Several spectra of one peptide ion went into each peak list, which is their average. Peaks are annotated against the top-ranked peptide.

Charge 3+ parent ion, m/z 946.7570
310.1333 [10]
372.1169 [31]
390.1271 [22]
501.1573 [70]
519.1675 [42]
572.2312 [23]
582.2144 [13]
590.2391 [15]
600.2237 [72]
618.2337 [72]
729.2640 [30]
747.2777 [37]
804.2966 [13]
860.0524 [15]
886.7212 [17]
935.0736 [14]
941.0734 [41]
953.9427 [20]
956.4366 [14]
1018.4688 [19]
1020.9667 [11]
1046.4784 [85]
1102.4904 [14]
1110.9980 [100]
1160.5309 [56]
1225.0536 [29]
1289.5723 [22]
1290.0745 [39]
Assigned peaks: y2 310.13, b3-H2O 372.12, b3 390.13, b4-H2O 501.16, b4 519.17, a5 590.24, b5-H2O 600.22, b5 618.23, b6-H2O 729.26, b6 747.28, b7 804.30, y22+++ 860.05, prec-NH3+++ 941.07, y16++ 953.94, y18++ 1046.48, y19-NH3++ 1102.49, y19++ 1111.00, y20++ 1160.53, y21++ 1225.05, y22++ 1289.57, y22++ iso1 1290.07
Candidate: EMEEVEGQSEEVIFDHLHATAFQY 90%
Theoretical neutral mass: 2837.2490 Da | Backbone bonds with an ion: 8 of 23

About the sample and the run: The sample was obtained from Zea mays. How were the ions fragmented? By CID.